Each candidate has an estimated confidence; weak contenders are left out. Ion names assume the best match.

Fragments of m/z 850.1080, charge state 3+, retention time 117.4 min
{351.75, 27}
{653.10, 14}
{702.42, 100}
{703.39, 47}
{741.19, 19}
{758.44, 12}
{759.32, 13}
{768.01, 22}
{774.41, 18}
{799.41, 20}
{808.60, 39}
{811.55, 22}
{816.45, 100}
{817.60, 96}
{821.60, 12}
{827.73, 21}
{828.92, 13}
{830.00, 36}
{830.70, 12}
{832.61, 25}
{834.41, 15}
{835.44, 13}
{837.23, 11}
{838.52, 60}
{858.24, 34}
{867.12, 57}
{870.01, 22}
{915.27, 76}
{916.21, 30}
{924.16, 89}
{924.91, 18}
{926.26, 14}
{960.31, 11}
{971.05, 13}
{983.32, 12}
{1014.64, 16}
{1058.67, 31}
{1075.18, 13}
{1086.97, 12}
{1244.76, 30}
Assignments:
| m/z | ion |
|---|---|
| 351.75 | y4^2 |
| 702.42 | y4 |
| 703.39 | y4 M+1 |
| 768.01 | b14^2 |
| 799.41 | y5-17 |
| 808.60 | b15-18^2 |
| 816.45 | y5 |
| 867.12 | b16^2 |
| 915.27 | y6 or b17-18^2 |
| 924.16 | b17^2 |
| 960.31 | b9 |
| 1014.64 | y7 |
| 1086.97 | b20^2 |
ID: GHFEAFGTLTDC[Carbamidomethyl]VVVVNPQTK[TMT6plex] 90%
Monoisotopic mass: 2547.2994 Da; Precursor mass error: +1.1 ppm; Share of listed intensity explained: 49%; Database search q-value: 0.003; Protein: Heterogeneous nuclear ribonucleoprotein A0 (HNRNPA0, Q13151); Precursor neutral mass: 2547.302 Da; Order not shown by the fragments: G1-L9, T10-V14, P18-T20

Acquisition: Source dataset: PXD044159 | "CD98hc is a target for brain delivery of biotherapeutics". Sample organism: Homo sapiens. The proteins were cleaved with trypsin. Instrument used: Orbitrap Fusion. Fragmentation used: CID. The fragment scans are low resolution (about ±0.5 m/z).